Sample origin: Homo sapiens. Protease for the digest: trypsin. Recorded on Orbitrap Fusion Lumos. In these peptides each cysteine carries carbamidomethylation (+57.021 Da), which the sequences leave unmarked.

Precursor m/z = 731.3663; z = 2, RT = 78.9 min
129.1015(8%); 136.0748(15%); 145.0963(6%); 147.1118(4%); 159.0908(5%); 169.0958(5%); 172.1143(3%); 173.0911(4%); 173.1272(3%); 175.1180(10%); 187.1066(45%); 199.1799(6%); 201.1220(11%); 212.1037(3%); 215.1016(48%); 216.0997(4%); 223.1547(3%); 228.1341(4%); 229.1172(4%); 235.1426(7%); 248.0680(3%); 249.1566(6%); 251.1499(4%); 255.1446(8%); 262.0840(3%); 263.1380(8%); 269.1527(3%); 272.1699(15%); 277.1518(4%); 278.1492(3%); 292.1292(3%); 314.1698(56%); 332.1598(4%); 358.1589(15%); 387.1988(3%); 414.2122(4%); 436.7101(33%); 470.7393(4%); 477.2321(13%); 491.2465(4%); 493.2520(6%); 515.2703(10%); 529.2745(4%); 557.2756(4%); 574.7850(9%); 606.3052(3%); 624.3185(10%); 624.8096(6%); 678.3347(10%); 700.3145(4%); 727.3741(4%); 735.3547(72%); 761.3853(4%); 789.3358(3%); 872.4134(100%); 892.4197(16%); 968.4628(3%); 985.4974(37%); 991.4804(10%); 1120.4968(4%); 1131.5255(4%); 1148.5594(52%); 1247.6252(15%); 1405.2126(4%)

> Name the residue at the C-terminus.
R = arginine.

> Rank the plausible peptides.
DVVYLHGYGWPR
Est. probability: 99%
Lower-ranked matches: none close

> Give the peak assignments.
y7	872.4134
y6	735.3547
b3	314.1698
y9	1148.5594
b2	215.1016
a2	187.1066
y8	985.4974
y7++	436.7101
y10	1247.6252
Imm-Y	136.0748
y2	272.1699
b4	477.2321
y5	678.3347
y10++	624.3185
y4	515.2703
y1	175.1180
y9++	574.7850
internal-VY	263.1380
y2-NH3	255.1446
internal-VY-CO	235.1426
y8++	493.2520
internal-YL-CO	249.1566
Imm-W	159.0908
internal-LH	251.1499
internal-YLH	414.2122
y9-NH3	1131.5255
b6	727.3741
internal-YL	277.1518
internal-LH-CO	223.1547
y8-NH3	968.4628

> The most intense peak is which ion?
m/z 872.4134 = y7; the last 7 residues (HGYGWPR), charge 1+.

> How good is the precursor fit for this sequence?
The error is -1.4 ppm relative to the theoretical m/z of 731.3673.

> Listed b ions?
b2, b3, b4 and b6.